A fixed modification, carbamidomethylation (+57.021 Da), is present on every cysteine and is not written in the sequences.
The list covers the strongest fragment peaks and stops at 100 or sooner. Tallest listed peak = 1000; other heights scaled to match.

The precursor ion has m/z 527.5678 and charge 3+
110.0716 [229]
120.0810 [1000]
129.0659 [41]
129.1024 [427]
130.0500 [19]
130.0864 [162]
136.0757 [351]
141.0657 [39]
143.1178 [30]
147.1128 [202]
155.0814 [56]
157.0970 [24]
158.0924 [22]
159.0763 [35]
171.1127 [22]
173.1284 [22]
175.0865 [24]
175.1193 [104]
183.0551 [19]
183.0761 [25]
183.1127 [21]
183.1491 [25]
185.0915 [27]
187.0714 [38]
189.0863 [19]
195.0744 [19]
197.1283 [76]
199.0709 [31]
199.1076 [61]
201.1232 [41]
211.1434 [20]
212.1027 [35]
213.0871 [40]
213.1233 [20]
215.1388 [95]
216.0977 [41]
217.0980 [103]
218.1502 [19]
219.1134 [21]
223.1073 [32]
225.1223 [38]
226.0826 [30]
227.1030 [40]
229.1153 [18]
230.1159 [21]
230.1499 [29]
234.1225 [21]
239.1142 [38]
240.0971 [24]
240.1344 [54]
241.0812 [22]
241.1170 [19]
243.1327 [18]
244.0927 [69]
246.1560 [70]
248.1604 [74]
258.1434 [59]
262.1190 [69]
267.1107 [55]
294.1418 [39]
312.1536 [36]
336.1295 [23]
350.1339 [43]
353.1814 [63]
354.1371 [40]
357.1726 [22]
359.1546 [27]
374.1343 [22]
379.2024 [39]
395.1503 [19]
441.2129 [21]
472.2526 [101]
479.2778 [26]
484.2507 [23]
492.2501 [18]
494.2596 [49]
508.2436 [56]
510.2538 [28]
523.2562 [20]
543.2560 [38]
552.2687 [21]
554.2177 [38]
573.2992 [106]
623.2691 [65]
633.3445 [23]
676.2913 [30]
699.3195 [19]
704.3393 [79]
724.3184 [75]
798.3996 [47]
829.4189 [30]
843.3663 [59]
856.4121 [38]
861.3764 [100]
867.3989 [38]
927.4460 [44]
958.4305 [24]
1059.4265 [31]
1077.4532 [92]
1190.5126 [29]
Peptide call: FNEISEHTN[Deamidated]EMTK - very high, 99%
Modified residues: deamidation on N9 | Chemical formula: C66H101N17O26S | Theoretical neutral mass: 1579.6824 Da | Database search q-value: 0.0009 | Residues the ladder does not order: F1-N2, E3-I4, S5-E6
Ions assigned: {"147.11": "y1+", "248.16": "y2+", "379.20": "y3+", "508.24": "y4+", "623.27": "y5+", "724.32": "y6+", "861.38": "y7+", "1077.45": "y9+", "262.12": "b2+", "958.43": "b8+", "129.10": "y1-H2O+", "130.09": "y1-NH3+", "230.15": "y2-H2O+", "843.37": "y7-H2O+", "374.13": "b3-NH3+", "234.12": "a2+", "110.07": "imm(H)", "120.08": "imm(F)"}

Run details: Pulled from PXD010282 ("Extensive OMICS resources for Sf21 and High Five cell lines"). The study covers Spodoptera frugiperda and Trichoplusia ni. The sample: strain: Sf21; material: cells; extract: tryptic peptides, high pH reversed-phase prefractionated; method: MaxQuant Andromeda peak list, HCD FTMS. Digestion: trypsin. Fragment m/z values are singly charged equivalents where a charge could be assigned, and as recorded otherwise.